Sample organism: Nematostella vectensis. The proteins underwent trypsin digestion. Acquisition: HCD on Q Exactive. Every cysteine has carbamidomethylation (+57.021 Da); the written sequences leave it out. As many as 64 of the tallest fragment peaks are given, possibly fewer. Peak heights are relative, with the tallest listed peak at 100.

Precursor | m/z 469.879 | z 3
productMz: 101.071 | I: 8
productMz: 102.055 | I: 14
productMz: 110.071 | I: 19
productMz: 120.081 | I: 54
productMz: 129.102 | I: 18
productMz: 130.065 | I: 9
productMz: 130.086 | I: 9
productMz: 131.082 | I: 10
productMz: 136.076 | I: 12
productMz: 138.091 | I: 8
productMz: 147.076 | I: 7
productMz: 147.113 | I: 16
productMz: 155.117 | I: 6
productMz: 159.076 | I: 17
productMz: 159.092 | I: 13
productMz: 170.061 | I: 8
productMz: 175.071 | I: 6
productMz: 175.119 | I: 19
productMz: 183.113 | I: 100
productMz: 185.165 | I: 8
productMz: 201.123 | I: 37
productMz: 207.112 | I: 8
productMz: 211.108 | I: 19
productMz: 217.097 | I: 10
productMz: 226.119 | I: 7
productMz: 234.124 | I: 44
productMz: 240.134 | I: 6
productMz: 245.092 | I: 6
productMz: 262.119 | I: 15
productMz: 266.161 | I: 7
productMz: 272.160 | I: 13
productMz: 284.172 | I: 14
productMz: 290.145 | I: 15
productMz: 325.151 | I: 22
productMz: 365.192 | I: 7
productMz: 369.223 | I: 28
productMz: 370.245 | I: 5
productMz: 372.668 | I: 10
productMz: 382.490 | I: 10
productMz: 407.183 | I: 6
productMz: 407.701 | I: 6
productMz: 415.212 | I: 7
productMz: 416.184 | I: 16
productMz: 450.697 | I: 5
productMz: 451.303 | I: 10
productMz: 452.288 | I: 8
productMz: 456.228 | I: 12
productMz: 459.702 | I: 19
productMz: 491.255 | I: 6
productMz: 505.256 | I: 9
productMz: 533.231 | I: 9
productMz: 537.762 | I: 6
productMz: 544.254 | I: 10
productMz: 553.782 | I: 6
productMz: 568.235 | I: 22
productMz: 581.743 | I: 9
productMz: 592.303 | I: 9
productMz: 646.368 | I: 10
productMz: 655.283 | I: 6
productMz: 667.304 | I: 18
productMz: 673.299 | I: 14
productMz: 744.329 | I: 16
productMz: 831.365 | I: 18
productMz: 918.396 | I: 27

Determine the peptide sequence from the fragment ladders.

Precursor record: m/z 469.879 | charge 3+ | neutral mass 1406.615 Da.

From a start of water plus a proton (19.018), the y ions read from the C-terminal end:
y1 147.113: +128.095 = K
y2 284.172: +137.059 = H
y3 415.212: +131.040 = M
y4 544.254: +129.042 = E
y5 673.299: +129.045 = E
y6 744.329: +71.030 = A
y7 831.365: +87.036 = S
y8 918.396: +87.031 = S
MH+ exceeds the last y ion by 489.23, corresponding to an unread stretch

So far the sequence reads {489.23}SSAEEMHK, with masses in place of the unread parts.

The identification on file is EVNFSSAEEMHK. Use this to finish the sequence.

EVNF accounts for the 489.23 gap (calc. 489.222).
Calculated mass 1406.614 Da; observed 1406.615 Da.

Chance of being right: 99%
Peak labels: 147.113 (y1), 284.172 (y2), 415.212 (y3), 544.254 (y4), 673.299 (y5), 744.329 (y6), 372.668 (y6^2), 831.365 (y7), 416.184 (y7^2), 918.396 (y8), 459.702 (y8^2), 533.231 (y9^2), 129.102 (y1-H2O), 130.086 (y1-NH3), 266.161 (y2-H2O), 655.283 (y5-H2O), 407.183 (y7-H2O^2), 450.697 (y8-H2O^2), 581.743 (y10-NH3^2), 211.108 (b2-H2O), 325.151 (b3-H2O), 102.055 (a1), 201.123 (a2), 131.082 (int. SA-CO), 147.076 (int. SS-CO), 159.076 (int. SA), 175.071 (int. SS), 234.124 (int. NF-CO), 262.119 (int. NF), 110.071 (imm. H), 120.081 (imm. F)